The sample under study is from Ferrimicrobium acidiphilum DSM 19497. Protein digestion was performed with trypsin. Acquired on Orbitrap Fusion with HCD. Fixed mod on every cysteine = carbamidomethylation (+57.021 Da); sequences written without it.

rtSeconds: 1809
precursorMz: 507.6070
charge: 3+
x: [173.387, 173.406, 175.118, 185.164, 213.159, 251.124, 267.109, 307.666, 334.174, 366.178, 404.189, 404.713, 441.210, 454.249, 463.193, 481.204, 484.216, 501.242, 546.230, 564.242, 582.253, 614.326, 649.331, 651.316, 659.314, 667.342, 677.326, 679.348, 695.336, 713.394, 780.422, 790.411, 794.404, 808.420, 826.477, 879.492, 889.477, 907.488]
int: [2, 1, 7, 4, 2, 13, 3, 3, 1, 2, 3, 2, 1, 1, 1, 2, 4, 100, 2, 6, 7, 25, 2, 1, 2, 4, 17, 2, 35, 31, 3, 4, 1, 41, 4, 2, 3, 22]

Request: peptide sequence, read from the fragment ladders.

For precursor m/z 507.6070 and charge 3+: neutral mass 1519.799 Da.

With water plus a proton (19.018) as the starting point, the y ladder from the C-terminus reads:
y1 175.118: +156.100 = R
y3 404.189: +229.071 = a gap that fits D + N (order open)
y4 501.242: +97.053 = P
y5 614.326: +113.084 = L/I
y6 713.394: +99.068 = V
y7 826.477: +113.083 = L/I
Step from the last y ion to MH+: 694.33 = residues not identified by this step

b-ion series, N-terminus onward, starting at 1.007 (a proton):
b2 267.109: +266.102 = a gap that fits E + H (order open)
b3 366.178: +99.069 = V
b4 481.204: +115.026 = D
b5 582.253: +101.049 = T
b6 695.336: +113.083 = L/I
b7 808.420: +113.084 = L/I
b8 907.488: +99.068 = V

Putting the steps together: [266.102]VDTLLVLP[229.071]R. This is not a full sequence. Mass does not tell L from I, so L stands for either.

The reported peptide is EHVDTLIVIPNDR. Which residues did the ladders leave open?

EH weighs 266.102, for the gap of 266.102.
ND weighs 229.070, for the gap of 229.071.
Its calculated mass is 1519.799 Da, and the precursor gives 1519.799.

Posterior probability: 0.99
Peak identities:
  175.118 y1
  185.164 int IV-CO
  213.159 int IV
  251.124 y4++
  267.109 b2
  307.666 y5++
  366.178 b3
  404.189 y3
  404.713 b7++
  454.249 b8++
  463.193 b4-H2O
  481.204 b4
  484.216 y4-NH3
  501.242 y4
  564.242 b5-H2O
  582.253 b5
  614.326 y5
  667.342 a6
  677.326 b6-H2O
  695.336 b6
  713.394 y6
  780.422 a7
  790.411 b7-H2O
  808.420 b7
  826.477 y7
  879.492 a8
  889.477 b8-H2O
  907.488 b8